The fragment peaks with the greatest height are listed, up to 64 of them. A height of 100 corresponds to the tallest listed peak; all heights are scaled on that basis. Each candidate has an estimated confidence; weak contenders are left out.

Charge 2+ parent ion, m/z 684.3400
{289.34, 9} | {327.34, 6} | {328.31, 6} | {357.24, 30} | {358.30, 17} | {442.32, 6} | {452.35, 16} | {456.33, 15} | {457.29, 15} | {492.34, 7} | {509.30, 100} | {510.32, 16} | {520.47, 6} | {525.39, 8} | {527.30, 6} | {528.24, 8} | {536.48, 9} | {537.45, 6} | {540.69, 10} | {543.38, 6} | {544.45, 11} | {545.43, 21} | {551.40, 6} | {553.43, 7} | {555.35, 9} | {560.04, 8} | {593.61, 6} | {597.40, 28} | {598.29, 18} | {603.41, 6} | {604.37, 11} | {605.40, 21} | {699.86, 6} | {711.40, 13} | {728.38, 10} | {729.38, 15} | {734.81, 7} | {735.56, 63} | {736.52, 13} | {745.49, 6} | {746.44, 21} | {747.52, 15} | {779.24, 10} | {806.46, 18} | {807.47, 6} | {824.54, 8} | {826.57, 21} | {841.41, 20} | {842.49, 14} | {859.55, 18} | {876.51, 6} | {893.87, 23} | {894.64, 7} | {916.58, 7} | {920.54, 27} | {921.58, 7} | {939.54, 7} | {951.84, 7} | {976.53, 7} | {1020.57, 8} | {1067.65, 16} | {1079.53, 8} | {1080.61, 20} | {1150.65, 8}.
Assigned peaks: 289.34 = y2, 452.35 = y3, 509.30 = y4, 735.56 = y6, 806.46 = y7, 920.54 = y8, 1080.61 = y9, 597.40 = y10^2+, 746.44 = b7, 859.55 = b8, 916.58 = b9, 1079.53 = b10, 492.34 = y4-NH3, 604.37 = y5-H2O, 728.38 = b7-H2O, 729.38 = b7-NH3, 841.41 = b8-H2O, 605.40 = y5-NH3 or a6, 510.32 = y4 13C, 736.52 = y6 13C, 807.47 = y7 13C, 921.58 = y8 13C
Proposed peptide: SSIC[Carbamidomethyl]NAILGYNR
Confidence: 99%
Other contenders: n/a
Mods: carbamidomethylation on C4
Elemental formula: C57H94N18O19S
Theoretical neutral mass: 1366.6663 Da
Share of listed intensity explained: 51%
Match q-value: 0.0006
Protein match: GTPase Der (der, A0A1Z3N8K0)
Location: 194-205
Residues the ladder does not order: N11-R12

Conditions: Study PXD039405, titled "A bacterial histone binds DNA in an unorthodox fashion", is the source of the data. The sample: organism: Bdellovibrio bacteriovorus; material: cells; extract: sucrose gradient top fraction (soluble cytosolic proteins); method: LTQ Orbitrap Velos, CID, 120 min stepped gradient. Digested with trypsin. Fragmentation = CID. MS2 resolution: low (0.5 m/z tolerance).